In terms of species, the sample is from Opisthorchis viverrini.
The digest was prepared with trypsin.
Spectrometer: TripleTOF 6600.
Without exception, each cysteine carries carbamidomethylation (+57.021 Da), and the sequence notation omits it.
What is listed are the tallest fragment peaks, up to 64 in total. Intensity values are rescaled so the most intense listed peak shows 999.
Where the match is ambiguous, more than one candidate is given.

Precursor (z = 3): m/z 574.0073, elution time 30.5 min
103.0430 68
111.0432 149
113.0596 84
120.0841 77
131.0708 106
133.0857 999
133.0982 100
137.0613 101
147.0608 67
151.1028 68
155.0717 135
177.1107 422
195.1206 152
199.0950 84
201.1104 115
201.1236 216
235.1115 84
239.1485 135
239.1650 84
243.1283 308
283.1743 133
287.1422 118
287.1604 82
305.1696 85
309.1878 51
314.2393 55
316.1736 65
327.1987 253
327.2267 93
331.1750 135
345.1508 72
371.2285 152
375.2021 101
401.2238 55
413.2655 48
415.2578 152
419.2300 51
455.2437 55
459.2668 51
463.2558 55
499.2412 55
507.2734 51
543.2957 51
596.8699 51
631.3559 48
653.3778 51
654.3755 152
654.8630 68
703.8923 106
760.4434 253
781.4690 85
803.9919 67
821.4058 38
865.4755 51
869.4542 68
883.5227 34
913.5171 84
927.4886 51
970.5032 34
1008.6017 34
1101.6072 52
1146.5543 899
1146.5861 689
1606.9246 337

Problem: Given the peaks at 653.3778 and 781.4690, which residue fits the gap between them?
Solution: A residue mass of 128.0950, that of lysine (K), matches the observed gap of 128.0912.

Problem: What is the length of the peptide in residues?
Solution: 16 residues long.

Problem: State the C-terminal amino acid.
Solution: R, that is, arginine.

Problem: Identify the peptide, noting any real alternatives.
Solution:
* ISLVDLANLKPGQPVR, 0.99

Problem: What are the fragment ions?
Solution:
b_2	201.1236
internal-KPG	283.1743
y_6++	327.1987
y_3	371.2285
b_4	413.2655
y_11++	596.8699
y_6	653.3778
y_12++	654.3755
y_13++	703.8923
y_14++	760.4434
y_7	781.4690
y_15++	803.9919
y_9	1008.6017
y_15	1606.9246

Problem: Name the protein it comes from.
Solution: Aconitate hydratase, mitochondrial (X801_01632, A0A1S8X700), residues 695 to 710.